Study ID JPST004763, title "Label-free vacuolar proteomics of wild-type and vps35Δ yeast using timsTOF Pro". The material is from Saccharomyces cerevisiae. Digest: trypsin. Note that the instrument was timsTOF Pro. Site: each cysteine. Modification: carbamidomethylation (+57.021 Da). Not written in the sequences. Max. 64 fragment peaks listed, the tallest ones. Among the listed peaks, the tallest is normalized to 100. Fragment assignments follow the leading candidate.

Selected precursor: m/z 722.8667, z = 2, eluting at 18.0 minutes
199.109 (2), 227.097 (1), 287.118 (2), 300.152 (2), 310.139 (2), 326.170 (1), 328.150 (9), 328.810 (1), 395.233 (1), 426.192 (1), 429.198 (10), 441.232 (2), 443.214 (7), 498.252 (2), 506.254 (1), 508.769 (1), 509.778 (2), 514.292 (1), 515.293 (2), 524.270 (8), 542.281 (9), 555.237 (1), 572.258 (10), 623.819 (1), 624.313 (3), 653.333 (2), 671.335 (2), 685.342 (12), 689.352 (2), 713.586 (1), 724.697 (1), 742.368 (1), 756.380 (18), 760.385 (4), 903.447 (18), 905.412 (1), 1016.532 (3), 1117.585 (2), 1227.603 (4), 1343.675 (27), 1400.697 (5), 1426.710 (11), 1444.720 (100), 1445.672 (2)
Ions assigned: 443.214 [y_3]; 572.258 [y_4]; 685.342 [y_5]; 756.380 [y_6]; 903.447 [y_7]; 1016.532 [y_8]; 508.769 [y_8^2]; 1117.585 [y_9]; 623.819 [y_10^2]; 1343.675 [y_11]; 199.109 [b_2]; 328.150 [b_3]; 429.198 [b_4]; 542.281 [b_5]; 689.352 [b_6]; 760.385 [b_7]; 426.192 [y_3-17]; 555.237 [y_4-17]; 310.139 [b_3-18]; 524.270 [b_5-18]; 671.335 [b_6-18]; 742.368 [b_7-18]; 300.152 [a_3]; 1444.720 [prec]; 441.232 [int(PETL)]
Putative IDs: {"TPETLFALEHMR": "very high"}
PTMs: none; Precursor mass error: +0.6 ppm; Intensity explained: 85%; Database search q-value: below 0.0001; Protein match: Myosin-5 (MYO5, Q04439); Location: 703-714; Organism: Saccharomyces cerevisiae; Precursor neutral mass: 1443.719 Da; Residues whose order the peaks leave open: H10-R12